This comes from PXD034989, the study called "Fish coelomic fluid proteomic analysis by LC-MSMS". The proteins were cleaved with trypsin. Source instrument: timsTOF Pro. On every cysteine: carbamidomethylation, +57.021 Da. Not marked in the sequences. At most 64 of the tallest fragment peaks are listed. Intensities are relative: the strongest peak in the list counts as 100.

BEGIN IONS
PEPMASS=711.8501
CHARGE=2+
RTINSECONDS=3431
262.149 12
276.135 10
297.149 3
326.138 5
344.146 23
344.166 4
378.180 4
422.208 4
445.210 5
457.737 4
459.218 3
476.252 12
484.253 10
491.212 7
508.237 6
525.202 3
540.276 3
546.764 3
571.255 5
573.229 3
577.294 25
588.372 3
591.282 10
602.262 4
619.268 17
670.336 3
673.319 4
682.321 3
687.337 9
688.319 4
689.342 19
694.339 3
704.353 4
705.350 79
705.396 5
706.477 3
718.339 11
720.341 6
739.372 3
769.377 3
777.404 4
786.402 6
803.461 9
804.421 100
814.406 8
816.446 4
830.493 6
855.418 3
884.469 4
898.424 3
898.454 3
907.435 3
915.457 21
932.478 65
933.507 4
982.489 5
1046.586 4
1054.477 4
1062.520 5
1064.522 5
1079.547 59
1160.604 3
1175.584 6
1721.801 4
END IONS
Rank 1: DDIFQVQTVDSR, probability 99%
Monoisotopic mass: 1421.6787 Da | Mass error: +4.9 ppm | Bonds covered: 6 of 11 | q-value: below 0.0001 | Source protein: Clusterin (clu, A0A8C9WYQ9) | Position in protein: 389-400 | Neutral mass: 1421.686 Da | Residues the ladder does not order: D1-I3, T8-D10, S11-R12
Fragment matches:
  804.421 y7+
  705.350 y6+
  932.478 y8+
  1079.547 y9+
  577.294 y5+
  344.146 b3+
  915.457 y8-NH3+
  619.268 b5+
  262.149 y2+
  718.339 b6+
  276.135 int. FQ
  687.337 y6-H2O+
  491.212 b4+
  786.402 y7-H2O+
  326.138 b3-H2O+
  1062.520 y9-NH3+
  688.319 y6-NH3+
  457.737 y8-H2O++
  459.218 y4-NH3+
  540.276 y9++